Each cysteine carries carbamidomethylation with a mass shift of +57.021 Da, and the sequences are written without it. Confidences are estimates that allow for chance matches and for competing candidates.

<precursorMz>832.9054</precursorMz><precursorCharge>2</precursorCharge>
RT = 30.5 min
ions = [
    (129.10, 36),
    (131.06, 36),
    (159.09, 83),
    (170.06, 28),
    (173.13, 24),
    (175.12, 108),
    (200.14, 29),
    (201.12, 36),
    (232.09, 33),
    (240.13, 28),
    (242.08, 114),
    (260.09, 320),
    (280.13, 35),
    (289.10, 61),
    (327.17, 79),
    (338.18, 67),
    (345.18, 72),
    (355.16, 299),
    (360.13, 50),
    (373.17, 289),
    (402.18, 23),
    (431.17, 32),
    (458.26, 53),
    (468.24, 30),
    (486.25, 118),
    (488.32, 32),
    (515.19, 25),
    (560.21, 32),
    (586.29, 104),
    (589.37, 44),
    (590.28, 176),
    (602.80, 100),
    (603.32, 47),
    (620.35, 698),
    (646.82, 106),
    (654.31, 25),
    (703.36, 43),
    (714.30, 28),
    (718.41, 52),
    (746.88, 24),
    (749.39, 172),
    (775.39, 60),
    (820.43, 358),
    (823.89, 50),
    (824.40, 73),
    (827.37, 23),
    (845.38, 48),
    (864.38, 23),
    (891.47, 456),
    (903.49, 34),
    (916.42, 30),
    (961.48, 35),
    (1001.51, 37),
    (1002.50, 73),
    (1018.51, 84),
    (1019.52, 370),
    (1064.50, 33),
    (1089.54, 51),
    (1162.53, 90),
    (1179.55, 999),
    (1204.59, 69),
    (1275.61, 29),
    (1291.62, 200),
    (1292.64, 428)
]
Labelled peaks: 175.12 is y1 | 338.18 is y2 | 620.35 is y5 | 749.39 is y6 | 820.43 is y7 | 891.47 is y8 | 1019.52 is y9 | 1179.55 is y10 | 590.28 is y10^2 | 1292.64 is y11 | 646.82 is y11^2 | 703.36 is y12^2 | 746.88 is y13^2 | 775.39 is y14^2 | 260.09 is b3 | 373.17 is b4 | 486.25 is b5 | 845.38 is b8 | 916.42 is b9 | 603.32 is y5-17 | 1001.51 is y9-18 | 1002.50 is y9-17 | 1162.53 is y10-17 | 1275.61 is y11-17 | 242.08 is b3-18 | 355.16 is b4-18 | 468.24 is b5-18 | 827.37 is b8-18 | 232.09 is a3 | 345.18 is a4 | 458.26 is a5 | 823.89 is precursor-18^2 | 824.40 is precursor-17^2 | 173.13 is internal SL-28 | 201.12 is internal SL | 289.10 is internal CQ | 360.13 is internal CQA | 402.18 is internal ICQ | 431.17 is internal CQAA
Call: DGSLICQAAEPGKYR
Probability: 99%
Next best: none
Formula: C70H113N21O24S
Monoisotopic mass: 1663.7988 Da
Organism: Homo sapiens
Observed mass: 1663.796 Da
Order not shown by the fragments: P11-K13

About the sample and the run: The origin of the sample is Homo sapiens. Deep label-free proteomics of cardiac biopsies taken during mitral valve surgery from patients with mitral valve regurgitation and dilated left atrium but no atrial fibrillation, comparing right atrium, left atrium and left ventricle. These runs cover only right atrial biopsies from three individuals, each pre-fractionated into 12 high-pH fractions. The sample: material: right atrium biopsy; clinical group: mitral valve regurgitation; fraction: 9. The proteins had been digested by trypsin. Data were collected with HCD fragmentation on Q Exactive.